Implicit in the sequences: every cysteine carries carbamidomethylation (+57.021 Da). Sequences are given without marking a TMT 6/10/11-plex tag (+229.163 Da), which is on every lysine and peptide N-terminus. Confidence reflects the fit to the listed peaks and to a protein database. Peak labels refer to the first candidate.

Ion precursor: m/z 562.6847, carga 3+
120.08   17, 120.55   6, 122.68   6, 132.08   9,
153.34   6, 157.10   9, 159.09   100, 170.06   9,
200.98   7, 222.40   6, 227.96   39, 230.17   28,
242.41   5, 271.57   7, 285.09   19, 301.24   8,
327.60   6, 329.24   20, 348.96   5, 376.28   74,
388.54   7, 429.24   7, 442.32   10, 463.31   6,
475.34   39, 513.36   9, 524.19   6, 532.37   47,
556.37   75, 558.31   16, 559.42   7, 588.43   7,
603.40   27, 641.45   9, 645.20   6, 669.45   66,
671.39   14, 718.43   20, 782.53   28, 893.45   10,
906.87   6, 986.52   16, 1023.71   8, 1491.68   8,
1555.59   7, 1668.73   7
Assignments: 376.28 (y1 +K), 475.34 (y2 +V), 532.37 (y3 +G), 603.40 (y4 +A), 718.43 (y5 +D), 329.24 (b1 +V), 442.32 (b2 +L), 556.37 (b3 +N), 669.45 (b4 +L), 782.53 (b5 +L), 301.24 (a1), 641.45 (a4), 157.10 (int GV), 159.09 (Imm-W), 230.17 (tag ion)
Best hit: VLNLLWDAGVK
Chance of being right: 0.99
Mods: only the fixed ones; Elemental formula: C74[13C]8H134N16[15N]2O19; Error: +2.4 ppm; Cleavages seen: 10 of 10; Source protein: histidine--tRNA ligase (HisRS, Q8IQX8); Protein positions: 485-495; Precursor neutral mass: 1685.032 Da

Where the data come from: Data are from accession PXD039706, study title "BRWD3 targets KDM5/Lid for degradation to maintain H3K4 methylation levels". This one is from Drosophila melanogaster. Experimental condition: material: embryos; time: 18-24 h after egg laying; extract: anti-HA immunoprecipitation; mixed conditions: BRWD3-HA IP and Oregon-R control IP, 3 replicates each. Proteolytic enzyme: trypsin. Mass spectrometer Orbitrap Fusion, fragmentation HCD.